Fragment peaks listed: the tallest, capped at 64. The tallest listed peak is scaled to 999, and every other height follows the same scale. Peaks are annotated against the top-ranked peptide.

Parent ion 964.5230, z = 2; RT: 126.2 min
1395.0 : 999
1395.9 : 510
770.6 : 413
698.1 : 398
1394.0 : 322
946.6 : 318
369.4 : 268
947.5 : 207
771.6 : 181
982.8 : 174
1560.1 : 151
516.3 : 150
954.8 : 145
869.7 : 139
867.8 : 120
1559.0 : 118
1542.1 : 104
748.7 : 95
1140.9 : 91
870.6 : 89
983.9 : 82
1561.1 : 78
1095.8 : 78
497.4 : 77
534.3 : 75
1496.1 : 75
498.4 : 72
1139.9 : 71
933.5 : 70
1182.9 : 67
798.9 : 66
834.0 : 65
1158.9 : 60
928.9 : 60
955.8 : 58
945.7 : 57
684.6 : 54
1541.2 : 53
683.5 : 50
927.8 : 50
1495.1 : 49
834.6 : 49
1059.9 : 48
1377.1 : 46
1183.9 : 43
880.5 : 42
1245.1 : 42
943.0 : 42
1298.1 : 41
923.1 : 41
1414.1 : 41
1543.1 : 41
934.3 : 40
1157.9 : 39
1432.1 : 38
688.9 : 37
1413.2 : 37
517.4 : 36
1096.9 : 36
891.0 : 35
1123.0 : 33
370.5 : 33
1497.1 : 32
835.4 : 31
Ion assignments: y3 369.4, y4 497.4, y5 683.5, y6 770.6, y7 869.7, y8 982.8, y9 1095.8, y10 1182.9, y11 1298.1, y12 1395.0, y12(2+) 698.1, y13 1496.1, y13(2+) 748.7, y15(2+) 834.6, b5 534.3, b9 946.6, b10 1059.9, b11 1158.9, b13 1432.1, b14 1560.1, b5-18 516.3, b11-18 1140.9, b14-18 1542.1, y3 M+1 370.5, b5-18 M+1 517.4, y6 M+1 771.6, y7 M+1 870.6, b9 M+1 947.5, y8 M+1 983.9, y9 M+1 1096.9, y10 M+1 1183.9, y12 M+1 1395.9, y13 M+1 1497.1, b14-18 M+1 1543.1, b14 M+1 1561.1
Candidate sequences:
1) FLATTPN[Deamidated]SLLVSWQPPR: 0.90
Modified residues: deamidation on N7
Formula: C90H138N22O25
Species: Homo sapiens
Stretches of unproven order: F1-L2, A3-T4, P15-R17

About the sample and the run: Organism of origin: Homo sapiens. Experimental condition: material: carotid atherosclerotic plaque tissue; clinical group: carotid atherosclerosis; method: SDS-PAGE in-gel tryptic digest, label-free LC-MS/MS; fraction: gel band 3. Digested with trypsin. Tandem mass spectra were obtained by CID. Low-resolution MS/MS; allow 0.5 m/z on fragment masses.